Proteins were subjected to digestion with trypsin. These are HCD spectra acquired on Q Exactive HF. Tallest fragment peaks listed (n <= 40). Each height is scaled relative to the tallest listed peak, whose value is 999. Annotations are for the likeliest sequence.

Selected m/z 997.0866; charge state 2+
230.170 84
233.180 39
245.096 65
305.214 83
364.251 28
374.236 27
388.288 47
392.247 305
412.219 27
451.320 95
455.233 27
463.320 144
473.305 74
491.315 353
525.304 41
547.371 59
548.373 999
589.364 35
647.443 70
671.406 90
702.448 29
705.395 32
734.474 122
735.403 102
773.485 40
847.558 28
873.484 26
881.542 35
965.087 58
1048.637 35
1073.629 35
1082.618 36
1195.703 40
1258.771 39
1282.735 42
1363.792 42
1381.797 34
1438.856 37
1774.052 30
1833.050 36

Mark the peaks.
y1 +K(+304.21) 451.320 | y2 +P 548.373 | y3 +V 647.443 | y4 +S 734.474 | y5 +I 847.558 | y7 +SN 1048.637 | y9 +PL 1258.771 | b1 +(+304.21)-S 392.247 | b2 +V 491.315 | b4 +PM(+15.99) 735.403 | y11-64 1438.856 | b2-18 473.305 | b4-64 671.406 | b6-64 881.542 | b8-64 1082.618 | b9-64 1195.703 | b10-64 1282.735 | b11-64 1381.797 | a1 364.251 | a2 463.320 | precursor-64^2 965.087 | internal PM(+15.99) 245.096 | internal PLSN 412.219 | internal PM(+15.99)PL 455.233 | internal PLSNI 525.304 | tag ion 305.214

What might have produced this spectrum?
(+304.21)-SVPM(+15.99)PLSNISVPK(+304.21) (confident)
Apparently also in the isolation window: (+304.21)-GLNIAASAAVQAATK(+304.21), 2+, precursor 997.60. Ions: b3 589.364 | b4 702.448 | b5 773.485 | b9 1073.629